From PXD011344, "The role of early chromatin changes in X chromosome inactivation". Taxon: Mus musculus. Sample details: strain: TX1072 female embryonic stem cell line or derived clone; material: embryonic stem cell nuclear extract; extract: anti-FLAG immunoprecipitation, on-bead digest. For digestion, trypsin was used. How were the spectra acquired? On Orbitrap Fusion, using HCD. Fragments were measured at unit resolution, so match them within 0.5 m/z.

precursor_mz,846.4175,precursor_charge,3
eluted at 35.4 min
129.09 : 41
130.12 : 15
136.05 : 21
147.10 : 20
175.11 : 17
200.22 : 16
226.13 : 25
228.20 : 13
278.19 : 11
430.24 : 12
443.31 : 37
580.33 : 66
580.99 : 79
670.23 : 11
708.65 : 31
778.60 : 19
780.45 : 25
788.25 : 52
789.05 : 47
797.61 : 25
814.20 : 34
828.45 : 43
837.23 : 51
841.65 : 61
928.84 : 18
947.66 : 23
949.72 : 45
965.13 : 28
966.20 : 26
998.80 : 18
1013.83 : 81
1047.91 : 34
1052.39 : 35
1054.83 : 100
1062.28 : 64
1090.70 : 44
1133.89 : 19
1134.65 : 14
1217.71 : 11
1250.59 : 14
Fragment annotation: [(147.10, "y1 +K"), (965.13, "y17^2+"), (1013.83, "y18^2+ +P"), (1062.28, "y19^2+ +P"), (708.65, "y19^3+"), (1133.89, "y21^2+ +SG"), (136.05, "b3^2+ +VGN"), (670.23, "y18-H2O^3+"), (129.09, "a2 or y1-H2O"), (1090.70, "y20^2+ or y9")]
Plausible peptides:
  VGNSGPPPAPSQEKTSEELQDELK (confidence 90%)
Modifications: none; Molecular formula: C107H173N29O42; Monoisotopic mass: 2536.2293 Da; Matched intensity: 27%; Backbone bonds with an ion: 5 of 23; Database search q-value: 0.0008; Organism: Mus musculus; Neutral mass: 2536.231 Da; Order not fixed by the main ion series: V1-N3, S4-G5, P8-L23